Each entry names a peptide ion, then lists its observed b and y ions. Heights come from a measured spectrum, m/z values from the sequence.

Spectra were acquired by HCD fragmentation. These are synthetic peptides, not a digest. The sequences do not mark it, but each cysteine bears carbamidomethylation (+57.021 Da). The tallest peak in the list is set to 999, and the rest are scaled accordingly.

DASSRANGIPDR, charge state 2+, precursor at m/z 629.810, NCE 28
- 175.119   391 y1
- 187.071   11 b2
- 387.199   137 y3
- 517.237   34 b5
- 536.778   26 y10++
- 557.304   62 y5
- 572.297   999 y11++
- 588.274   13 b6
- 671.347   30 y6
- 742.384   45 y7
- 759.338   20 b8
- 872.422   151 b9
- 969.475   15 b10
- 1084.502   343 b11

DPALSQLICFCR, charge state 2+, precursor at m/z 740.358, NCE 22
- 213.087   78 b2
- 284.124   571 b3
- 335.150   97 y2
- 397.208   443 b4
- 482.218   133 y3
- 484.240   215 b5
- 542.257   55 y8++
- 598.799   91 y9++
- 612.299   113 b6
- 634.318   74 y10++
- 642.249   632 y4
- 682.844   76 y11++
- 725.383   325 b7
- 755.333   497 y5
- 838.467   345 b8
- 868.417   249 y6
- 996.475   283 y7
- 998.498   83 b9
- 1083.507   999 y8
- 1145.566   56 b10
- 1196.591   205 y9
- 1267.629   58 y10

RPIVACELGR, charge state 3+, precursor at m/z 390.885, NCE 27
- 173.116   24 y3++
- 175.119   150 y1
- 232.140   470 y2
- 233.660   12 b4++
- 254.161   125 b2
- 269.179   106 b5++
- 317.652   188 y5++
- 345.224   797 y3
- 349.194   40 b6++
- 353.171   12 y6++
- 367.245   847 b3
- 466.314   999 b4
- 474.267   851 y4
- 537.351   822 b5
- 634.298   695 y5
- 697.381   166 b6
- 705.335   454 y6
- 804.403   31 y7
- 826.424   160 b7

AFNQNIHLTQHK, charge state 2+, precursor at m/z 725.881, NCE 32
- 147.113   242 y1
- 219.113   402 b2
- 284.172   655 y2
- 333.156   225 b3
- 382.214   47 y6++
- 412.230   131 y3
- 438.756   25 y7++
- 461.214   120 b4
- 495.778   46 y8++
- 513.278   666 y4
- 559.807   76 y9++
- 575.257   214 b5
- 584.299   26 b10++
- 616.828   529 y10++
- 626.362   449 y5
- 652.828   57 b11++
- 688.341   209 b6
- 690.363   183 y11++
- 763.421   999 y6
- 825.400   271 b7
- 876.505   336 y7
- 938.484   245 b8
- 990.548   388 y8
- 1039.532   120 b9
- 1118.607   127 y9
- 1167.591   176 b10
- 1232.649   231 y10
- 1304.649   39 b11

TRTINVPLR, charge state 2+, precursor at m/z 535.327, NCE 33
- 175.119   999 y1
- 258.156   170 b2
- 359.204   42 b3
- 385.256   369 y3
- 391.730   48 b7++
- 472.288   35 b4
- 484.324   194 y4
- 484.804   142 y8++
- 586.331   300 b5
- 598.367   446 y5
- 685.399   753 b6
- 711.451   275 y6
- 782.452   56 b7
- 812.499   949 y7
- 895.536   419 b8